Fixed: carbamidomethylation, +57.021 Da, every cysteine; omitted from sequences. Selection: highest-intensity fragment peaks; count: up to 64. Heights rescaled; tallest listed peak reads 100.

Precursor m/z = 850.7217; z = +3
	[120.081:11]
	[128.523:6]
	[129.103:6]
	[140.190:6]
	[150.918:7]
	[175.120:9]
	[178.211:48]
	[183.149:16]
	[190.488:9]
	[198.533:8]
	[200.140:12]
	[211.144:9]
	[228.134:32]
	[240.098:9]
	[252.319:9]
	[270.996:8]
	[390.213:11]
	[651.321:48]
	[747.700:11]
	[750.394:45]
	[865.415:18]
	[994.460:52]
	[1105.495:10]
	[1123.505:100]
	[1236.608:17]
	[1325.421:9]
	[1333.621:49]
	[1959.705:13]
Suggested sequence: NLEQQNNFNDPLEEDVNFTNR
Confidence in the match: 99%
Mods: none
Chemical formula: C107H160N32O41
Precursor mass error: +0.5 ppm
Backbone bonds with an ion: 10 of 20
Neutral mass: 2549.143 Da
Ions assigned:
  175.12 y1
  390.21 y3
  651.32 y5
  750.39 y6
  865.42 y7
  994.46 y8
  1123.51 y9
  1236.61 y10
  1333.62 y11
  228.13 b2
  1105.50 y9-H2O
  200.14 a2
  183.15 internal-PL-CO
  211.14 internal-PL
  120.08 F immonium

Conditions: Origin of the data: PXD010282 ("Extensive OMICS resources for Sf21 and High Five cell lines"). Species in the dataset: Spodoptera frugiperda and Trichoplusia ni. Sample details: strain: High Five; material: cells; extract: tryptic peptides, high pH reversed-phase prefractionated; method: MaxQuant Andromeda peak list, HCD FTMS. The proteins underwent trypsin digestion. Where isotope peaks gave a fragment's charge, it was converted to its singly charged m/z.